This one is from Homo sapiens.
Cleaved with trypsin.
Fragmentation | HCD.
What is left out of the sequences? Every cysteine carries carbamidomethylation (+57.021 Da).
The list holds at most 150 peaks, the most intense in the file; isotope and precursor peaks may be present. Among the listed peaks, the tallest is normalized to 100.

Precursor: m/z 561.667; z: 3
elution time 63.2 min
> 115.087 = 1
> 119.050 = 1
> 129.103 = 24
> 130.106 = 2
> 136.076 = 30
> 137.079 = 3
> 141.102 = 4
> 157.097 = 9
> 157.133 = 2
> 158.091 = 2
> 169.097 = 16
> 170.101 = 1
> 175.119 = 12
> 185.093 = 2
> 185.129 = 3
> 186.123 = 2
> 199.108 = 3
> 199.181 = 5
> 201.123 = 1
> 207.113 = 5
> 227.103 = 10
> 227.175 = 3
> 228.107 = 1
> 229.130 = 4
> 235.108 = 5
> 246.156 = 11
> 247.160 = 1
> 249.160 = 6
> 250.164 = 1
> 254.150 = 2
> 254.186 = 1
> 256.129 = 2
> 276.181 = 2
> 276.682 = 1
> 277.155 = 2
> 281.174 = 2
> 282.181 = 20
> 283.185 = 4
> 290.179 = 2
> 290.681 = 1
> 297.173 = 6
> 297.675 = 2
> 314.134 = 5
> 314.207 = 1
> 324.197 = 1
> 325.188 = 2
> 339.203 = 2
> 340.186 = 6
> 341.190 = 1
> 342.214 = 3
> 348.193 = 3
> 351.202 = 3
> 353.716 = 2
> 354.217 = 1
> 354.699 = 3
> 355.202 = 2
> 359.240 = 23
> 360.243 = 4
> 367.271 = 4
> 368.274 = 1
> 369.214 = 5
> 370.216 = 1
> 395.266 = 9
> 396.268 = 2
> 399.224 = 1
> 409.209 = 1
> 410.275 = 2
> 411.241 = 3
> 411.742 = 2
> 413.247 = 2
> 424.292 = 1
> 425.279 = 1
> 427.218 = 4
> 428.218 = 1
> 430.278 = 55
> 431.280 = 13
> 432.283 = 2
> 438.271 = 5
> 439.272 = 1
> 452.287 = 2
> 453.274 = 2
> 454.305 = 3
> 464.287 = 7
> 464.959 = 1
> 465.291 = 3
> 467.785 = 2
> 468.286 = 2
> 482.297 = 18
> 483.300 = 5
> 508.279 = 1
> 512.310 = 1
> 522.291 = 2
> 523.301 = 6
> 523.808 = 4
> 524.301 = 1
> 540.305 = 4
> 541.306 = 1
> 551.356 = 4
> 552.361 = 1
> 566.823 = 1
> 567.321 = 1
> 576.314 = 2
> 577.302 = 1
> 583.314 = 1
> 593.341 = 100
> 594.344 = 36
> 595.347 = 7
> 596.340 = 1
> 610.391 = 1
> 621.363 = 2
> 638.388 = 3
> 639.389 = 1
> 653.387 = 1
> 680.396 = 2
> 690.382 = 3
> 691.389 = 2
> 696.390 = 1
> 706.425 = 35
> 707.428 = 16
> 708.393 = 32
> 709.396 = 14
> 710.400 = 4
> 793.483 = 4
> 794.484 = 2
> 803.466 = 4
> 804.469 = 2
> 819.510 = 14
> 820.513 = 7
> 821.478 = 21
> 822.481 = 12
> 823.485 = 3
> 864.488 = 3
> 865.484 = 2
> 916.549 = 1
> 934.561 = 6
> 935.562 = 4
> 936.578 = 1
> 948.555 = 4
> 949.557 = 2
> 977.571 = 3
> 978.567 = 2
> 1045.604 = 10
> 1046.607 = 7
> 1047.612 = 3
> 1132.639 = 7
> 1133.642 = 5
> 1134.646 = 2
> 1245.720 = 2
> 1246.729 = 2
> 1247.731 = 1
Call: GVPALLSPELLYALAR, high
Share of listed intensity explained: 77%; Protein: Fucose mutarotase (FUOM, A2VDF0); Species: Homo sapiens; Neutral mass: 1681.979 Da; Residues the ladder does not order: G1-V2
Explained peaks: 129.103: a2 | 130.106: a2+i | 136.076: imm(Y) | 137.079: imm(Y)+i | 141.102: int. PA-CO | 157.097: b2 | 157.133: int. AL-CO | 158.091: y1-NH3 | 169.097: int. PA | 170.101: int. PA+i | 175.119: y1 | 185.093: int. SP | 185.129: int. AL | 199.108: int. PE-CO | 199.181: int. LL-CO | 201.123: int. LS | 207.113: int. YA-CO | 227.103: int. PE | 227.175: int. LL | 228.107: int. PE+i | 229.130: y2-NH3 | 235.108: int. YA | 246.156: y2 | 247.160: y2+i | 249.160: int. LY-CO | 250.164: int. LY-CO+i | 254.150: b3 | 277.155: int. LY | 282.181: int. PAL | 283.185: int. PAL+i | 297.173: y5(2+) | 297.675: y5(2+)+i | 314.134: int. SPE | 314.207: int. LLS | 325.188: b4 | 340.186: int. PEL | 341.190: int. PEL+i | 342.214: y3-NH3 | 348.193: int. LYA | 353.716: y6(2+) | 354.217: y6(2+)+i | 359.240: y3 | 360.243: y3+i | 395.266: int. PALL | 396.268: int. PALL+i | 410.275: a5 | 413.247: y4-NH3 | 427.218: int. LSPE | 428.218: int. LSPE+i | 430.278: y4 | 431.280: y4+i | 432.283: y4+2i | 438.271: b5 | 439.272: b5+i | 453.274: int. PELL | 482.297: int. PALLS | 483.300: int. PALLS+i | 523.301: y9(2+) | 551.356: b6 | 552.361: b6+i | 566.823: y10(2+) | 567.321: y10(2+)+i | 576.314: y5-NH3 | 593.341: y5 | 594.344: y5+i | 595.347: y5+2i | 610.391: a7 | 638.388: b7 | 639.389: b7+i | 706.425: y6 | 707.428: y6+i | 819.510: y7 | 820.513: y7+i | 864.488: b9 | 865.484: b9+i | 948.555: y8 | 949.557: y8+i | 977.571: b10 | 978.567: b10+i | 1045.604: y9 | 1046.607: y9+i | 1047.612: y9+2i | 1132.639: y10 | 1133.642: y10+i | 1134.646: y10+2i | 1245.720: y11 | 1246.729: y11+i | 1247.731: y11+2i